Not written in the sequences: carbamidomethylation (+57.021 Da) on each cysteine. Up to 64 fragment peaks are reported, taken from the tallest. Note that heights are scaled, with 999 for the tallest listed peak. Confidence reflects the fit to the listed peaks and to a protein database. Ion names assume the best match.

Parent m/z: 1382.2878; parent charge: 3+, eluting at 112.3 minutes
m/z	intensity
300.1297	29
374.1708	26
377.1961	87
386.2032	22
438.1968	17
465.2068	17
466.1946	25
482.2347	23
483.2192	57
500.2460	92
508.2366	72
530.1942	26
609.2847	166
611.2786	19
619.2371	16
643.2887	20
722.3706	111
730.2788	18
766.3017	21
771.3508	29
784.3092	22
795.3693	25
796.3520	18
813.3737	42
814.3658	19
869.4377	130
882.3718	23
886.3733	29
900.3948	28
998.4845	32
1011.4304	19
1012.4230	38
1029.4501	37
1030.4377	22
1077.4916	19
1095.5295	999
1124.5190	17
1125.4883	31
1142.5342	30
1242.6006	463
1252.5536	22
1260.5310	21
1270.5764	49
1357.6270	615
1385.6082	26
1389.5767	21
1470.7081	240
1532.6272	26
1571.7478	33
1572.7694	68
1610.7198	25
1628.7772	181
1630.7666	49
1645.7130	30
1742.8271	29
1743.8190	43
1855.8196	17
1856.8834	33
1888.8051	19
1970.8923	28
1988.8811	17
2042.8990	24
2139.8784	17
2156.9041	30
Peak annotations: y3 at 377.1961, y4 at 508.2366, y5 at 609.2847, y6 at 722.3706, y7 at 869.4377, y8 at 998.4845, y9 at 1095.5295, y10 at 1242.6006, y11 at 1357.6270, y12 at 1470.7081, y13 at 1571.7478, y14 at 1628.7772, y15 at 1742.8271, y16 at 1856.8834, y18 at 2042.8990, b4 at 386.2032, b5 at 500.2460, b8 at 813.3737, b9 at 900.3948, b10 at 1029.4501, b11 at 1142.5342, b12 at 1270.5764, b13 at 1385.6082, b15 at 1645.7130, b17 at 1888.8051, b5-H2O at 482.2347, b5-NH3 at 483.2192, b8-H2O at 795.3693, b8-NH3 at 796.3520, b10-H2O at 1011.4304, b10-NH3 at 1012.4230, b11-H2O at 1124.5190, b11-NH3 at 1125.4883, b18-NH3 at 1970.8923, b20-NH3 at 2156.9041, internal GQN at 300.1297, internal FPE at 374.1708, internal PSESEL at 643.2887, y15 iso1 at 1743.8190
Best hit: SLGQNPSESELQDM[Oxidation]INEVDADNNGTIDFPEFLTMMAR
Conf.: very high, 99%
Mods: oxidation on M14
Chemical formula: C173H270N46O66S3
Monoisotopic mass: 4143.8347 Da
Explained intensity: 87%
Bonds covered: 25 of 36
From protein: Calmodulin (SMACR_04466, A0A8S8ZUQ1)
Protein positions: 39-75
Observed mass: 4143.842 Da
Residues whose order the peaks leave open: S1-Q4, P6-E8, M14-I15, N16-E17, V18-D19, A20-D21, M35-R37

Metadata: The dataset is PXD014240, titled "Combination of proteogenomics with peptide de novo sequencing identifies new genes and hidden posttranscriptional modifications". The biological source of the sample is Sordaria macrospora. Experimental condition: strain: R19027 (wild type); genotype: wild type; genome: PRJNA391581; material: mycelium; time: 7 days; medium: BMM liquid medium; method: trypsin digestion, pH 8. Proteins were digested with trypsin.